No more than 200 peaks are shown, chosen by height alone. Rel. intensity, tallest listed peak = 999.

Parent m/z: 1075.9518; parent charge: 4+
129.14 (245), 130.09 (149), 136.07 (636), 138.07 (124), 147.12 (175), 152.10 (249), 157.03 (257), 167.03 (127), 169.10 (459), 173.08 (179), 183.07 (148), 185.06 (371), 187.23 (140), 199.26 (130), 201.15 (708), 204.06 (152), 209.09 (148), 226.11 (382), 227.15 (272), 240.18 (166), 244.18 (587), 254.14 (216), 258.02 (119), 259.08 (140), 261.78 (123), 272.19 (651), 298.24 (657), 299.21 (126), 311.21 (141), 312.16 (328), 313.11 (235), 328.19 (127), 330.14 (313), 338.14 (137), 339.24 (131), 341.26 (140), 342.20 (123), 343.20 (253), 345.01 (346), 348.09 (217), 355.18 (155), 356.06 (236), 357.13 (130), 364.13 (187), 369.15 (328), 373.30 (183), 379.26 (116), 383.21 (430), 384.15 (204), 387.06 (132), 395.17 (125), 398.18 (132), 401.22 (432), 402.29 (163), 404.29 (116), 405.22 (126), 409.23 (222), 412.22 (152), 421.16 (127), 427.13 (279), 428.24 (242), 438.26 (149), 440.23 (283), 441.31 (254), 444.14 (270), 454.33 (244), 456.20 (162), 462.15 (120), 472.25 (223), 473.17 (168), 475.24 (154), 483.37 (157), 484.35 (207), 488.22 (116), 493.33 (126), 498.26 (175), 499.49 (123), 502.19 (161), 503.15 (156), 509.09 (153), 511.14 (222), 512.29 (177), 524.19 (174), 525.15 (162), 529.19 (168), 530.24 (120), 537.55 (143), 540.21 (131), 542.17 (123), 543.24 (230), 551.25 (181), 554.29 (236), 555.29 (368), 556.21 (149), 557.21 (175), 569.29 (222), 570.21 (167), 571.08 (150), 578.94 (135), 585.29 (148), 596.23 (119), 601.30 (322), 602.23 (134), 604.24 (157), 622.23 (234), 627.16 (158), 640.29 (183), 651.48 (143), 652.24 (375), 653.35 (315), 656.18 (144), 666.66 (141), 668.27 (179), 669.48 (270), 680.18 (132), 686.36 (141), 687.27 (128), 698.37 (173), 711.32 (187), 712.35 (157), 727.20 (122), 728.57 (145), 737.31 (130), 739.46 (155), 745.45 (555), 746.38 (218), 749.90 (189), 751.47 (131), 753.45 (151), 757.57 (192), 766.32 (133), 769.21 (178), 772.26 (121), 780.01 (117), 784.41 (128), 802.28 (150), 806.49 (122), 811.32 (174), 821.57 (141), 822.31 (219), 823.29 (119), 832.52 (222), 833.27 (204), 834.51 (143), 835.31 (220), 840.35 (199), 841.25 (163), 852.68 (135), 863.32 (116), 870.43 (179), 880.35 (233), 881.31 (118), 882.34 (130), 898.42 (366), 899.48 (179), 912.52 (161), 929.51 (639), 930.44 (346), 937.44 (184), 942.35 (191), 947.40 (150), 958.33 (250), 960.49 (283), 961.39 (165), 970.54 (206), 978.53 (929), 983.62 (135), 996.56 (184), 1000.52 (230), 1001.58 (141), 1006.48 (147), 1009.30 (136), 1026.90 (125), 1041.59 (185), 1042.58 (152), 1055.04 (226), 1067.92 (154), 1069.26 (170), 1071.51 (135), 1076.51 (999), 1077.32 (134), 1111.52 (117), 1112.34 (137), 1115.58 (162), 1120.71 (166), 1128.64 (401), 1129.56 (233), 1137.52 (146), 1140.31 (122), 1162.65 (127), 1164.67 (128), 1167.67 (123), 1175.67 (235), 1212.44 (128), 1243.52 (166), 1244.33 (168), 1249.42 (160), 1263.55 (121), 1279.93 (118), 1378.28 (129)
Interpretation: unknown
Measured neutral mass: 4299.778 Da

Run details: Species: Mus musculus. Analysis was carried out on Orbitrap Fusion Lumos. Fragments were measured at unit resolution, so match them within 0.5 m/z.